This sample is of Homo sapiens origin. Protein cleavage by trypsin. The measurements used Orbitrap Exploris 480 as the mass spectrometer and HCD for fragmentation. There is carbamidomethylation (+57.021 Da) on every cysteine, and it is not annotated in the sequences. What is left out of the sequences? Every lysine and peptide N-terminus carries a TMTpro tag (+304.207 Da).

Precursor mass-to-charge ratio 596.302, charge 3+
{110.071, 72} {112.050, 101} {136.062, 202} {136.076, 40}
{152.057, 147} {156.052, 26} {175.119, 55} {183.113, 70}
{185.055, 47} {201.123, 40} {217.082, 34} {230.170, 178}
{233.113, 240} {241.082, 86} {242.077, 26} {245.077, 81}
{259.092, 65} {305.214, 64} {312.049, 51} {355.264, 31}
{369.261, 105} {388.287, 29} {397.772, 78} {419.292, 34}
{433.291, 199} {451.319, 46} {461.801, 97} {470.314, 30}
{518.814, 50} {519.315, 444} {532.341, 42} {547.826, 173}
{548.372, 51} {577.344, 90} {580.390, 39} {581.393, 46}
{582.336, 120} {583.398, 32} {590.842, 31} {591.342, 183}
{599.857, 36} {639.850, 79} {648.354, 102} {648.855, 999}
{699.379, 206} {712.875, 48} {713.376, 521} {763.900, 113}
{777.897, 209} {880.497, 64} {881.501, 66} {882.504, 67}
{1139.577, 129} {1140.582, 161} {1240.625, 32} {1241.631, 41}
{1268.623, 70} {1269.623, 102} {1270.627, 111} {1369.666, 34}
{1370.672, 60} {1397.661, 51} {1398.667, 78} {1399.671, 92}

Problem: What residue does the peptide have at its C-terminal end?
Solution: D = aspartate.

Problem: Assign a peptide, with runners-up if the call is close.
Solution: KGAGDGSDEEVD (prob. 0.99)

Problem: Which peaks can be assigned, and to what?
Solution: y2 233.11; b1 2+ 369.26; b2 2+ 397.77; b3 2+ 433.29; b4 2+ 461.80; b5 2+ 519.32; b6 2+ 547.83; b7 2+ 591.34; b8 2+ 648.86; b9 2+ 713.38; b10 2+ 777.90; b7-H2O 2+ 582.34; b8-H2O 2+ 639.85; DE-CO internal 217.08; EE-H2O internal 241.08; DE internal 245.08; EE internal 259.09; whole tag 305.21

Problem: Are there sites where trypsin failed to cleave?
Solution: The missed-cleavage count is 1, with no cut after K1.